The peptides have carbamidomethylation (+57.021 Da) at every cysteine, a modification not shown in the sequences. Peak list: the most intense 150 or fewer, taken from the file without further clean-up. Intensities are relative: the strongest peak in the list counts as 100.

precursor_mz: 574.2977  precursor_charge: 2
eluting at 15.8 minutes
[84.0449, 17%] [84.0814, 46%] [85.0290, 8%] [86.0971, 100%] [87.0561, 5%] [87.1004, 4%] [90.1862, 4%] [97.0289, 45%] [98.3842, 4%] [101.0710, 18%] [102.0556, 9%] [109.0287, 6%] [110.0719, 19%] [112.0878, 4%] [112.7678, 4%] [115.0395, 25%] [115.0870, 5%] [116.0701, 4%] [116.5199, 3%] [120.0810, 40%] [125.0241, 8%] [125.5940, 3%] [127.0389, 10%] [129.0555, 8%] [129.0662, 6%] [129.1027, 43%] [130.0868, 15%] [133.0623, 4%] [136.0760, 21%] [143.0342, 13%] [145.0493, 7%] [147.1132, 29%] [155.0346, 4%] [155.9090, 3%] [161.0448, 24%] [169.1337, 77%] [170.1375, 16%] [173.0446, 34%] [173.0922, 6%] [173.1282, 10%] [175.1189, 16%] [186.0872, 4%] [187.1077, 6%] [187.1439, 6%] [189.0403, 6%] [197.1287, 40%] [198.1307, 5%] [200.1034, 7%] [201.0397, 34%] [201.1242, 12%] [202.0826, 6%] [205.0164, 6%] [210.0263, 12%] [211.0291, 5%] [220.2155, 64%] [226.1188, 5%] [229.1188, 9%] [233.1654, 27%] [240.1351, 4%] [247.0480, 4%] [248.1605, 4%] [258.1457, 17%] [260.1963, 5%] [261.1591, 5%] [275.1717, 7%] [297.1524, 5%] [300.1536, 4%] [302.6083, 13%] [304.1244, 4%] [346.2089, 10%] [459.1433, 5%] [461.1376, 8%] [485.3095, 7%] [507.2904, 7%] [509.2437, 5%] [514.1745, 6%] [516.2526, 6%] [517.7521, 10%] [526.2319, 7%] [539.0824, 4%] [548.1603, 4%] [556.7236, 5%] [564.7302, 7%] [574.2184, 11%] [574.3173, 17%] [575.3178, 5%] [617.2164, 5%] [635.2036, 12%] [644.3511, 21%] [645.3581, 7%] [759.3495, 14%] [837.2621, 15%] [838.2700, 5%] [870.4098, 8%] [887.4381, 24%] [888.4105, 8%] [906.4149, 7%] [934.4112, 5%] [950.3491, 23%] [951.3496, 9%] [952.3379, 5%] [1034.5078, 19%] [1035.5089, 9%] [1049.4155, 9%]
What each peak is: 86.0971 imm L/I; 84.0814 imm K-17; 129.1027 y(1)-18; 120.0810 imm F; 147.1132 y(1); 233.1654 a(2); 887.4381 y(7); 110.0719 imm H; 1034.5078 y(8); 101.0710 imm Q; 84.0449 imm Q-17; 258.1457 y(2)-17; 130.0868 y(1)-17; 517.7521 y(8)^2; 1035.5089 y(8) M+1; 870.4098 y(7)-17; 526.2319 b(4); 275.1717 y(2); 485.3095 y(4); 261.1591 b(2); 509.2437 y(8)-17^2; 87.1004 imm L/I M+1
Interpretation: IFQDHPLQK with a sodium ion in place of a proton (+21.982 Da) (unlocalised)
Confidence in the match: moderate, 75%
Observed mass: 1146.581 Da

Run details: The enzyme used for digestion was trypsin. Setup: Q Exactive HF, HCD.